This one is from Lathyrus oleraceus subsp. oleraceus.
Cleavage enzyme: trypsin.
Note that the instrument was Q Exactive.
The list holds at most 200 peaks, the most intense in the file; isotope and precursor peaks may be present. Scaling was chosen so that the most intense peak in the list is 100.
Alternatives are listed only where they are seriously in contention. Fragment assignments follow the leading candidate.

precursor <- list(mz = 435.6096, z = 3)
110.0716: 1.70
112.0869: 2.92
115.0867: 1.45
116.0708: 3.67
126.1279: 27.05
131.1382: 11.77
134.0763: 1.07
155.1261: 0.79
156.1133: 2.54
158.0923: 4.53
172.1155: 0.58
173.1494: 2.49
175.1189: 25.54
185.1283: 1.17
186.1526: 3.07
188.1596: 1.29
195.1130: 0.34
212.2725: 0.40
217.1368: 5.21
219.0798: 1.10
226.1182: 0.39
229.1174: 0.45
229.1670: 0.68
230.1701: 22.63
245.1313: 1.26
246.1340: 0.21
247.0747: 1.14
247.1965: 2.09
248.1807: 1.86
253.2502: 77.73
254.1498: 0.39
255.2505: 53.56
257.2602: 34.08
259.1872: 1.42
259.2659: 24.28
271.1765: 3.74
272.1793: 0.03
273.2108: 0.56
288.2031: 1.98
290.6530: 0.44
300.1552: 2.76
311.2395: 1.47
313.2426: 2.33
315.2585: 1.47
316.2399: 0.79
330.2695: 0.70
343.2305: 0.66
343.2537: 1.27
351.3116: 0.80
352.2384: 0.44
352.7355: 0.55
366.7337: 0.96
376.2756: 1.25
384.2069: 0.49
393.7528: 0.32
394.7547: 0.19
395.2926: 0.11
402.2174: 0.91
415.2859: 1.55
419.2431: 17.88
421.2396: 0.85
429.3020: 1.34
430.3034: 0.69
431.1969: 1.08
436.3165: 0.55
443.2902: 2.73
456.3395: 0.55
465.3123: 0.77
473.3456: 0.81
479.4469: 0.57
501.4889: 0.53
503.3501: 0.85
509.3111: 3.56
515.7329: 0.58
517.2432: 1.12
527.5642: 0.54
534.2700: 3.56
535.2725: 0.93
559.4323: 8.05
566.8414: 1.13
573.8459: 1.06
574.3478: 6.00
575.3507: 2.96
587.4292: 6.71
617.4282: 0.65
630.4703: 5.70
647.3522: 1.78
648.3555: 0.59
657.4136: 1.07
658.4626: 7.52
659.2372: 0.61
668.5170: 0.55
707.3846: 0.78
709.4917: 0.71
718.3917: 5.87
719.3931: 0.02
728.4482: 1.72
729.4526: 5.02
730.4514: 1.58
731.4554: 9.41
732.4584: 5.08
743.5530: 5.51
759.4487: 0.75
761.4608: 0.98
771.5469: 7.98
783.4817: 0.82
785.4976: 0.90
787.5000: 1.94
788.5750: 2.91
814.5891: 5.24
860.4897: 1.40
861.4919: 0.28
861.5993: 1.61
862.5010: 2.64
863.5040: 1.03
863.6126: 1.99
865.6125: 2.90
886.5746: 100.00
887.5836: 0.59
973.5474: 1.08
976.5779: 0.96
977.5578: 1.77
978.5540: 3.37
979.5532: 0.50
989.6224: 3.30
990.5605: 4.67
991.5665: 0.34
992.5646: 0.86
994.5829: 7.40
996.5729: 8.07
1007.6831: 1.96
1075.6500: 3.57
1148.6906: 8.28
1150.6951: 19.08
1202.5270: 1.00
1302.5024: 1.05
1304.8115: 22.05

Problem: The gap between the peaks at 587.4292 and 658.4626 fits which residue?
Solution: A residue mass of 71.0371, that of alanine (A), matches the observed gap of 71.0334.

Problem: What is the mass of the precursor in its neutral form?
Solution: 1303.807 Da, calculated as (m/z − 1.00728) × 3.

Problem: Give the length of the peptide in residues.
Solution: It has 7 residues.

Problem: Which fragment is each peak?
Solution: 175.1189 is y1, 288.2031 is y2, 419.2431 is y3, 534.2700 is y4, 647.3522 is y5, 718.3917 is y6, 587.4292 is b1, 658.4626 is b2, 771.5469 is b3, 886.5746 is b4, 509.3111 is b5 2+, 158.0923 is y1-NH3, 271.1765 is y2-NH3, 402.2174 is y3-NH3, 517.2432 is y4-NH3, 559.4323 is a1, 630.4703 is a2, 743.5530 is a3, 1304.8115 is precursor, 300.1552 is internal-ALD, 431.1969 is internal-ALDM, 112.0869 is R-NH3 immonium, 230.1701 is tag ion, 126.1279 is reporter, 131.1382 is reporter, 272.1793 is y2-NH3 isotope, 535.2725 is y4 isotope, 648.3555 is y5 isotope, 719.3931 is y6 isotope, 887.5836 is b4 isotope

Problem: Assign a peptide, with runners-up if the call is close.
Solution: [+229.1629]-K[+229.1629]ALDMIR
Match probability: 0.99

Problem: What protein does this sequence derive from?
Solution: Endoplasmin homolog (KIW84_060072, A0A9D4VYL1, Pisum sativum), residues 477 to 483; number of other genes with the same peptide: 7.